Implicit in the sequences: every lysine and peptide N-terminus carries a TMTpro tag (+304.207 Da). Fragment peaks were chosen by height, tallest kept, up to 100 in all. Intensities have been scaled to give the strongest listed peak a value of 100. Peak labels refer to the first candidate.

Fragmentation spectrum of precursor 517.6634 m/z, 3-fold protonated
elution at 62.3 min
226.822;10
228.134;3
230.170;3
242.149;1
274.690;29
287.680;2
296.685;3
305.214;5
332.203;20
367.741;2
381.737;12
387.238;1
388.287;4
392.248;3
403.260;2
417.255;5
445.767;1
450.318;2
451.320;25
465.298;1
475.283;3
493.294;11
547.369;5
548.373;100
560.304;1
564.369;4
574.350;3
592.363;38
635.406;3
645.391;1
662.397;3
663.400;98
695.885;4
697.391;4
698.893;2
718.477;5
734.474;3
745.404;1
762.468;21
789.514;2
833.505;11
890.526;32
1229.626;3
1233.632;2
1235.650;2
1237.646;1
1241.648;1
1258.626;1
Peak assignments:
y1 +K: 451.320
y2 +P: 548.373
y2 2+: 274.690
y4 +GL: 718.477
y5 +A: 789.514
b1 +S: 392.248
b2 +T: 493.294
b3 +V: 592.363
b4 +A: 663.400
b5 +V: 762.468
b6 +A: 833.505
b7 +G: 890.526
b2-H2O: 475.283
b3-H2O: 574.350
b4-H2O: 645.391
a2: 465.298
a3: 564.369
a4: 635.406
a5: 734.474
int(VAG): 228.134
int(AVA): 242.149
whole tag: 305.214
Best match: STVAVAGLPK
Confidence: very high
Mods: only the fixed ones
Molecular formula: C58[13C]14H125N13[15N]4O19
Share of listed intensity explained: 80%
Organism: Bdellovibrio bacteriovorus

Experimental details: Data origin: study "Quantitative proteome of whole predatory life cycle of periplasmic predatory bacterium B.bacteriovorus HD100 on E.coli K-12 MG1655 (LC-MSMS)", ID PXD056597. The sample is from Bdellovibrio bacteriovorus HD100. Conditions of this sample: strain: HD100 and K-12 MG1655; material: cell pellet; genotype: wild type; medium: Ca/HEPES buffer. Digested with trypsin. The mass spectrometer was Orbitrap Fusion Lumos.